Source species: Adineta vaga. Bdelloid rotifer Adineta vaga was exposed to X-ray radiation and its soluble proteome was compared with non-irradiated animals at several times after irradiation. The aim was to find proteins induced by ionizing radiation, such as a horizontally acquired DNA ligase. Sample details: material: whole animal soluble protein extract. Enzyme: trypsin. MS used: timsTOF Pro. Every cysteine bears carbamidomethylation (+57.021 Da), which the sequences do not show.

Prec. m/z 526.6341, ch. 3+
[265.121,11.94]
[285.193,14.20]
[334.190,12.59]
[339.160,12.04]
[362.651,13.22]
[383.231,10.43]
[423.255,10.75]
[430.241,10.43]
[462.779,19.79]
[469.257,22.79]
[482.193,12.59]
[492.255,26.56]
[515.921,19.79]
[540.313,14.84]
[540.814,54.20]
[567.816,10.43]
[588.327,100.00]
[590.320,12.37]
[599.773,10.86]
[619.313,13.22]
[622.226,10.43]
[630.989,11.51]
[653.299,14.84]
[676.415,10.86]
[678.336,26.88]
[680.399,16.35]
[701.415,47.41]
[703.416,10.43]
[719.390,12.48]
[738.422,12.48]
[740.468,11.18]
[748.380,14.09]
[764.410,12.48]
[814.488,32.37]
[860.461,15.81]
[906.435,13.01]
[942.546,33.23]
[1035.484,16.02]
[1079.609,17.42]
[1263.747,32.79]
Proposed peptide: SNLLAHQLIWNIR [0.99]
Modified residues: none; Molecular formula: C72H116N22O18; Precursor error: -2.1 ppm; Matched intensity: 44%; Backbone bonds with an ion: 6 of 12; Measured neutral mass: 1576.880 Da; Stretches of unproven order: S1-L3, L4-A5, W10-R13
Peaks accounted for: y4+ (588.327); y5+ (701.415); y6+ (814.488); y7+ (942.546); y8+ (1079.609); y8++ (540.313); y10+ (1263.747); b7+ (764.410); y11-NH3++ (680.399); b6-NH3+ (619.313); b8-NH3+ (860.461); b8-H2O++ (430.241)